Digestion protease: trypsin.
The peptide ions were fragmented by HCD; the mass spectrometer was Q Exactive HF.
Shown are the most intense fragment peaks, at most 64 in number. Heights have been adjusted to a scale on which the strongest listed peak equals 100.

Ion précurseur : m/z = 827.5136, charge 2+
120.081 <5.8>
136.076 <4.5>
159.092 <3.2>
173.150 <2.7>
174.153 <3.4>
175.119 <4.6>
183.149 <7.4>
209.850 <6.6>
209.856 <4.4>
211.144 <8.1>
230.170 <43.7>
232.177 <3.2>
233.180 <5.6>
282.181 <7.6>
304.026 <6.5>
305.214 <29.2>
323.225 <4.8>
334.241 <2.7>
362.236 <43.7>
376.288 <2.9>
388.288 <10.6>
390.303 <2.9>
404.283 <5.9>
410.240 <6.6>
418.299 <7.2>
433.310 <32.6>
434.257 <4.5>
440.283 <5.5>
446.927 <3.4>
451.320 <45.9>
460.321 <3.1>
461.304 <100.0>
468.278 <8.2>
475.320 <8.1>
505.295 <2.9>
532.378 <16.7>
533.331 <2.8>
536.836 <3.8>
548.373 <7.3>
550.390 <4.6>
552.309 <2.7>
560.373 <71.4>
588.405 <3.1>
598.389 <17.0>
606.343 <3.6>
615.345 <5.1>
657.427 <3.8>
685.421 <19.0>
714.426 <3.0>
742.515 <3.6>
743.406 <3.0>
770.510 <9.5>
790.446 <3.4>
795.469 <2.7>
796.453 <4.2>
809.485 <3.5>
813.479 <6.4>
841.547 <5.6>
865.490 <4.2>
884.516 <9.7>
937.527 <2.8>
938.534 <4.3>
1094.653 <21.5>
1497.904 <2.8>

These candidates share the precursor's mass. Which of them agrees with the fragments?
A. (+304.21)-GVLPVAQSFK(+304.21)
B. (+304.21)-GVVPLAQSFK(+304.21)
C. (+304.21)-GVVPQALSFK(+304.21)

Candidate B. The matched b and y ions number 9 for A, 12 for B and 8 for C.

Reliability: 0.99
Fragment annotation:
- F immonium, 120.081
- internal PL-CO, 183.149
- internal PL, 211.144
- internal PLA, 282.181
- intact tag, 305.214
- a1+, 334.241
- b1+, 362.236
- internal PLAQ, 410.240
- a2+, 433.310
- y1+, 451.320
- b2+, 461.304
- a3+, 532.378
- b3+, 560.373
- y2+, 598.389
- b4+, 657.427
- y3+, 685.421
- a5+, 742.515
- b5+, 770.510
- y4-H2O+, 795.469
- y4-NH3+, 796.453
- y4+, 813.479
- b6+, 841.547
- y5+, 884.516
- y7+, 1094.653